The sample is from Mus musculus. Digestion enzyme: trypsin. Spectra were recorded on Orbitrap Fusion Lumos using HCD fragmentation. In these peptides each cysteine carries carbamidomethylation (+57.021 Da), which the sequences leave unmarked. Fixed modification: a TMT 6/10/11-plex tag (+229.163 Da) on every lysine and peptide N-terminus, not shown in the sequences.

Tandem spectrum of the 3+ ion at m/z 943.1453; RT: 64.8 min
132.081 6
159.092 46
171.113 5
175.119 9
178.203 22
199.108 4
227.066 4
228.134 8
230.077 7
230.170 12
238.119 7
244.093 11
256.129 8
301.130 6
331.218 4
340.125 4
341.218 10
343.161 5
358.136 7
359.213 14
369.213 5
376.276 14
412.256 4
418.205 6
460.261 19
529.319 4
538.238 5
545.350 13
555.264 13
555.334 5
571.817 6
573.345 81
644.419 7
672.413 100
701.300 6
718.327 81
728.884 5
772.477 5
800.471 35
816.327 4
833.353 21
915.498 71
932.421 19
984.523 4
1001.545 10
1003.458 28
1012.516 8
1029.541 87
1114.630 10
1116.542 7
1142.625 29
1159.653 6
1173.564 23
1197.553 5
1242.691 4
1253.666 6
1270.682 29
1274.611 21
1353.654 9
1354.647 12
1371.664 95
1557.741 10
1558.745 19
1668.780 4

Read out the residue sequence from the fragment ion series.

Converting the precursor at m/z 943.1453 (3+) to neutral mass gives 2826.414 Da.

y fragments, read from the C-terminus, starting with one water and one proton (19.018):
y1 175.119: +156.101 = R
y3 418.205: +243.086 = a gap consistent with D + Q, or E + N, or G + W
y4 555.264: +137.059 = H
y5 718.327: +163.063 = Y
y6 833.353: +115.026 = D
y7 932.421: +99.068 = V
y8 1003.458: +71.037 = A
y9 1116.542: +113.084 = L/I
y10 1173.564: +57.022 = G
y11 1274.611: +101.047 = T
y12 1371.664: +97.053 = P
y13 1557.741: +186.077 = W
How far from the last y ion to MH+? 1269.68 = a stretch that the mass alone does not identify

b series from the N-terminal end, starting value H+ (1.007):
b1 359.213: +358.206 = E with the terminal +229.16
b2 460.261: +101.048 = T
b3 573.345: +113.084 = L/I
b4 672.413: +99.068 = V
b5 800.471: +128.058 = Q
b6 915.498: +115.027 = D
b7 1029.541: +114.043 = N
b8 1142.625: +113.084 = L/I
b9 1270.682: +128.057 = Q

Partial sequence: ETLVQDNLQWPTGLAVDYH<gap 243.086>R. Read L as L or I.

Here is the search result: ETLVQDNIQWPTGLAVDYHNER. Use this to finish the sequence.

The gap of 243.086 is NE, calculated 243.086.
Calculated mass 2826.414 Da; observed 2826.414 Da.

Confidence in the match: very strong, 99%
Fragment annotation: 159.09 W immonium | 171.11 int(GL) | 175.12 y1 | 199.11 int(PT) | 228.13 int(VQ) | 230.08 int(DN) | 230.17 intact tag | 238.12 int(PTG-18) | 244.09 int(QD) | 256.13 int(PTG) | 301.13 int(YH) | 331.22 a1 | 341.22 int(LVQ) | 343.16 int(VQD) | 358.14 int(QDN) | 359.21 b1 | 369.21 int(PTGL) | 418.21 y3 | 460.26 b2 | 538.24 y4-17 | 545.35 a3 | 555.26 y4 | 555.33 b3-18 | 573.35 b3 | 644.42 a4 | 672.41 b4 | 701.30 y5-17 | 718.33 y5 | 772.48 a5 | 800.47 b5 | 816.33 y6-17 | 833.35 y6 | 915.50 b6 | 932.42 y7 | 1001.55 a7 | 1003.46 y8 | 1012.52 b7-17 | 1029.54 b7 | 1114.63 a8 | 1116.54 y9 | 1142.63 b8 | 1173.56 y10 | 1242.69 a9 | 1253.67 b9-17 | 1270.68 b9 | 1274.61 y11 | 1353.65 y12-18 | 1354.65 y12-17 | 1371.66 y12 | 1557.74 y13 | 1558.75 y13 iso1 | 1668.78 y14-17